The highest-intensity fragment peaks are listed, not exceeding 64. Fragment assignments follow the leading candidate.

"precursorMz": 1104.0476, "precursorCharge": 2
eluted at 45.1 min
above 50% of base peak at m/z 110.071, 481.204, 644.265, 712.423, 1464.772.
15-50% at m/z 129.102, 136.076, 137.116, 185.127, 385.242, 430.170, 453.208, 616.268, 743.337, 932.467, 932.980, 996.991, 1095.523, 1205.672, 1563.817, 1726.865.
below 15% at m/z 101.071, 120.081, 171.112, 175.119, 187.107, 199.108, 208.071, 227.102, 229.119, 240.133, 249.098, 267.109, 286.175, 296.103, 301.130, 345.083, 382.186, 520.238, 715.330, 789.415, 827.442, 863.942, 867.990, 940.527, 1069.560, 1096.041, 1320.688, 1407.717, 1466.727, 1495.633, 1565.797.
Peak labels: 185.127 y(1) | 286.175 y(2) | 385.242 y(3) | 712.423 y(6) | 827.442 y(7) | 940.527 y(8) | 1069.560 y(9) | 1205.672 y(10) | 1320.688 y(11) | 1407.717 y(12) | 1464.772 y(13) | 1563.817 y(14) | 1726.865 y(15) | 863.942 y(15) 2+ | 932.467 y(16) 2+ | 996.991 y(17) 2+ | 481.204 b(4) | 644.265 b(5) | 743.337 b(6) | 187.107 a(2) | 453.208 a(4) | 616.268 a(5) | 715.330 a(6) | 1095.523 precursor-NH3 2+ | 229.119 internal VE | 249.098 internal EH-H2O | 267.109 internal EH | 430.170 internal EHY | 110.071 immonium H | 136.076 immonium Y
Rank 1: DVEHYVGSDK[+8.0142]EIDVIDVTR[+10.0083]
How sure: 99%
Bonds covered: 15 of 18
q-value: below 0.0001
Taxon: Homo sapiens
Measured neutral mass: 2206.081 Da
Residues whose order the peaks leave open: D1-V2, V14-D16

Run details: The sample was prepared from Homo sapiens. Sample details: strain: HEK293T; material: nuclear extract pull-down; extract: mononucleosome pull-down, in-gel digest; bait: H2AK119ub1 mononucleosome and unmodified H2A mononucleosome mixed. Cleavage enzyme: trypsin. The fragmentation method was HCD, and the measurements were made on Q Exactive.